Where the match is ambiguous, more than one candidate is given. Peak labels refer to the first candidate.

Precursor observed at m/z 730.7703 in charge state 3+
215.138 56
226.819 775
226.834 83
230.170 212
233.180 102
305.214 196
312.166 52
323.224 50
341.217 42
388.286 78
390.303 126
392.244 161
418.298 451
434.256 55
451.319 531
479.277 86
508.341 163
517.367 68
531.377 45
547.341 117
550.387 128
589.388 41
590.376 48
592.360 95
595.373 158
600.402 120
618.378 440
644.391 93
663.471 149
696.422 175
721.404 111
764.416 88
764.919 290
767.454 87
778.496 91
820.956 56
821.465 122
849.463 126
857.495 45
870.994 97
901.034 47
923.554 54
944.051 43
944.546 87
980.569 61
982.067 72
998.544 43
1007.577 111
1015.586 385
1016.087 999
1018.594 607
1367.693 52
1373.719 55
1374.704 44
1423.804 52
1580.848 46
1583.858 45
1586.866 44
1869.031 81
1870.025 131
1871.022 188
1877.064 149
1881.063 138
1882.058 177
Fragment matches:
| m/z | ion |
|---|---|
| 305.214 | cleaved tag |
| 392.244 | b1 |
| 451.319 | y1 |
| 479.277 | b2 |
| 550.387 | y2 |
| 592.360 | b3 |
| 663.471 | y3 |
| 721.404 | b4 |
| 764.416 | b8++ |
| 778.496 | y4 |
| 820.956 | b9++ |
| 821.465 | a5 |
| 849.463 | b5 |
Likeliest peptide: [+304.2071]-SSLEQMK[+304.2071]DLVK[+304.2071]
Conf.: very strong
Also possible: -
Mods: a TMTpro tag on the N-terminus, a TMTpro tag on K7 and a TMTpro tag on K11; Formula: C78[13C]21H171N17[15N]6O28S; Precursor error: -0.9 ppm; Backbone bonds with an ion: 9 of 10; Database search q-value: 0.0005; Neutral mass: 2189.289 Da; Residues whose order the peaks leave open: M6-K7

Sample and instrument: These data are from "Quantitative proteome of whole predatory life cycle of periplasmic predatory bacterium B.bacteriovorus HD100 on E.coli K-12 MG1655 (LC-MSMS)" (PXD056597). The sample derives from Bdellovibrio bacteriovorus HD100. Conditions of this sample: strain: HD100 and K-12 MG1655; material: cell pellet; genotype: wild type; medium: Ca/HEPES buffer. Cleaved with trypsin. Data were collected on Orbitrap Fusion Lumos.